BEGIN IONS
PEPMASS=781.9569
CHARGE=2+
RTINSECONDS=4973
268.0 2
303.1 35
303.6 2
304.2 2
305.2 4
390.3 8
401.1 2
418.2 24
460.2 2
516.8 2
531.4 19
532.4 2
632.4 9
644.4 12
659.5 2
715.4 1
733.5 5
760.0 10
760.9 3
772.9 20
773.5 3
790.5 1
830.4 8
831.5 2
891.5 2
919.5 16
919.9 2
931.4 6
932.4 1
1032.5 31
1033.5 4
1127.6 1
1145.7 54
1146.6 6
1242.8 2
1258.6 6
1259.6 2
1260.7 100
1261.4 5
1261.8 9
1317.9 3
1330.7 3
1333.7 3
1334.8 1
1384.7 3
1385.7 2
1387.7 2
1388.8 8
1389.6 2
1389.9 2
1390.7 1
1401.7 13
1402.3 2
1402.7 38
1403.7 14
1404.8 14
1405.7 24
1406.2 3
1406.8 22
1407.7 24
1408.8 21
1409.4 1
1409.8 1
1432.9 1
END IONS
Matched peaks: 303.1 = y3; 390.3 = a1; 401.1 = y4-NH3; 418.2 = b1 or y4; 531.4 = b2 or y5; 632.4 = b3; 644.4 = y6; 715.4 = b4-H2O; 733.5 = b4; 772.9 = prec-H2O++; 790.5 = b5; 830.4 = y8; 831.5 = y8 isotope; 919.5 = b6; 931.4 = y9; 932.4 = y9 isotope; 1032.5 = y10; 1033.5 = y10 isotope; 1145.7 = y11 or b8; 1242.8 = b9-H2O; 1260.7 = b9; 1317.9 = b10; 1388.8 = b11
Proposed peptide: [TMTpro]-LLTTGELLDGAR - very high
PTMs: a TMTpro tag on the N-terminus
Elemental formula: C62[13C]7H120N16[15N]2O22
Calculated monoisotopic mass: 1561.9000 Da
Cleavages seen: 8 of 11
Measured neutral mass: 1561.899 Da

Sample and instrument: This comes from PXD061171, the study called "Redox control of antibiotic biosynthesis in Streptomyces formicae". The sample was sourced from Streptomyces formicae. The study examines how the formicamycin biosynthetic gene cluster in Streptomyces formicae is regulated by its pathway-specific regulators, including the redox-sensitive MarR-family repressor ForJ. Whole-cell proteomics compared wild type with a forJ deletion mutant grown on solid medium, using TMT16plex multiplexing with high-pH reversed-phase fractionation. Recorded for this sample: material: whole-cell biomass; medium: SFM agar; time: 5 days growth. Cleaved with trypsin. These are CID spectra acquired on Orbitrap Eclipse. Fragment tolerance: 0.5 m/z.